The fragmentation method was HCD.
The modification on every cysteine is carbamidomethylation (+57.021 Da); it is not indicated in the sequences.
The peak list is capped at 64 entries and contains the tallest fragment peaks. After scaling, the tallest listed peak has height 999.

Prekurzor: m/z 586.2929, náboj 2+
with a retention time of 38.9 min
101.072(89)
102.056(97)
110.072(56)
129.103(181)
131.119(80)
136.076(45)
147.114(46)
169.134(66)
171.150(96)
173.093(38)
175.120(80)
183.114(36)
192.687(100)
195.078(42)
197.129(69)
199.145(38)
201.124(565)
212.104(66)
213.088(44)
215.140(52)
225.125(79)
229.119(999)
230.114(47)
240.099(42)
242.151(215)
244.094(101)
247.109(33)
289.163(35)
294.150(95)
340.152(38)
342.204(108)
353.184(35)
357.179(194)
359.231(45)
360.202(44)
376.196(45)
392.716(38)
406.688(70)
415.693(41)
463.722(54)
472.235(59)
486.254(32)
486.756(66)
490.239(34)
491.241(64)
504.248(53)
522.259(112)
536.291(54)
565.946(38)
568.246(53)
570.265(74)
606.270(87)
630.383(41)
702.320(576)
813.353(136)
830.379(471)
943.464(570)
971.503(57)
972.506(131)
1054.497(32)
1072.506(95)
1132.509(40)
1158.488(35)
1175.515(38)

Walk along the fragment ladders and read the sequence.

The precursor's neutral mass is 1170.571 Da, given m/z 586.2929 and charge 2+.

Start at 19.018 (water plus a proton) and follow the y series from the C-terminus:
y1 175.120: +156.102 = R
y2 289.163: +114.043 = N
y3 376.196: +87.033 = S
y4 490.239: +114.043 = N
y6 702.320: +212.081 = perhaps D + P (order unknown)
y7 830.379: +128.059 = Q
y8 943.464: +113.085 = L/I
y9 1072.506: +129.042 = E
Subtracting the last y ion from MH+: 99.07 = V

The b series is read from the N-terminus and starts from a proton (1.007):
b2 229.119: +228.112 = perhaps D + L/I, or E + V, or M + P (order unknown)
b3 342.204: +113.085 = L/I

Together the steps give VELQ[gap 212.081]NSNR, with each open stretch written as its mass. Mass does not tell L from I, so L stands for either.

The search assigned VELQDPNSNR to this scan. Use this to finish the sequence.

DP accounts for the 212.081 gap (calc. 212.080).
Total: 1170.563 Da calculated, 1170.571 Da from the precursor.

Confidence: 0.99
Annotation:
- 175.120: y1+
- 289.163: y2+
- 376.196: y3+
- 490.239: y4+
- 294.150: y5++
- 702.320: y6+
- 830.379: y7+
- 415.693: y7++
- 943.464: y8+
- 472.235: y8++
- 1072.506: y9+
- 229.119: b2+
- 342.204: b3+
- 570.265: y5-NH3+
- 813.353: y7-NH3+
- 406.688: y7-H2O++
- 463.722: y8-NH3++
- 1054.497: y9-H2O+
- 201.124: a2+
- 212.104: int(PN)
- 213.088: int(DP)
- 242.151: int(LQ)
- 244.094: int(QD)
- 357.179: int(LQD)
- 101.072: immonium Q
- 102.056: immonium E